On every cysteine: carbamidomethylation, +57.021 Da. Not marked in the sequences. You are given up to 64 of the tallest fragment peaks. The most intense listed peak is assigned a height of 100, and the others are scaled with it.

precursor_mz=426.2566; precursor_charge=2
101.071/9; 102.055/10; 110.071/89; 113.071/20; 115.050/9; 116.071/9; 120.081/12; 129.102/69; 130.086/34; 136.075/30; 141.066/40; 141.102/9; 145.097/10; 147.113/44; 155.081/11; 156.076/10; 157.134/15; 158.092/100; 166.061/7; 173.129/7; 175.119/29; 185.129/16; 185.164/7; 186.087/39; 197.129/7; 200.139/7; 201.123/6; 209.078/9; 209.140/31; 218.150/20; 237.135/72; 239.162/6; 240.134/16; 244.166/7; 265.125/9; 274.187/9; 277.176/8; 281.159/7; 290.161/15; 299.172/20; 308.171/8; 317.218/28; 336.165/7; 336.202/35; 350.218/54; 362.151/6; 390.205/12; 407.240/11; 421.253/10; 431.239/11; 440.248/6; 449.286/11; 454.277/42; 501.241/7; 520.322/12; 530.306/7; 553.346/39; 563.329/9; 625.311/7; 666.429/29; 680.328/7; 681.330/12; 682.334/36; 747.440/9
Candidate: NALVHVAK
Estimated probability: 99%
PTMs: none | Calculated mass: 850.5025 Da | Cleavages seen: 6 of 7 | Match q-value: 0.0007
Peak labels:
101.071/9 <?>; 102.055/10 <?>; 110.071/89 <immonium H>; 113.071/20 <?>; 115.050/9 <?>; 116.071/9 <?>; 120.081/12 <?>; 129.102/69 <y1-H2O>; 130.086/34 <y1-NH3>; 136.075/30 <?>; 141.066/40 <?>; 141.102/9 <?>; 145.097/10 <?>; 147.113/44 <y1>; 155.081/11 <?>; 156.076/10 <?>; 157.134/15 <?>; 158.092/100 <a2>; 166.061/7 <?>; 173.129/7 <?>; 175.119/29 <?>; 185.129/16 <?>; 185.164/7 <?>; 186.087/39 <b2>; 197.129/7 <?>; 200.139/7 <y2-H2O>; 201.123/6 <y2-NH3>; 209.078/9 <?>; 209.140/31 <?>; 218.150/20 <y2>; 237.135/72 <?>; 239.162/6 <?>; 240.134/16 <?>; 244.166/7 <?>; 265.125/9 <?>; 274.187/9 <?>; 277.176/8 <y5++>; 281.159/7 <b3-H2O>; 290.161/15 <?>; 299.172/20 <b3>; 308.171/8 <HVA internal>; 317.218/28 <y3>; 336.165/7 <?>; 336.202/35 <VHV internal>; 350.218/54 <LVH internal>; 362.151/6 <?>; 390.205/12 <?>; 407.240/11 <VHVA internal>; 421.253/10 <ALVH internal>; 431.239/11 <?>; 440.248/6 <?>; 449.286/11 <LVHV internal>; 454.277/42 <y4>; 501.241/7 <?>; 520.322/12 <?>; 530.306/7 <?>; 553.346/39 <y5>; 563.329/9 <?>; 625.311/7 <?>; 666.429/29 <y6>; 680.328/7 <?>; 681.330/12 <?>; 682.334/36 <?>; 747.440/9 <?>

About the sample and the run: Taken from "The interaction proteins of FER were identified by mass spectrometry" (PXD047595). The specimen is from Arabidopsis thaliana. Peptides were produced with trypsin as the protease. Acquisition: HCD on Q Exactive Plus.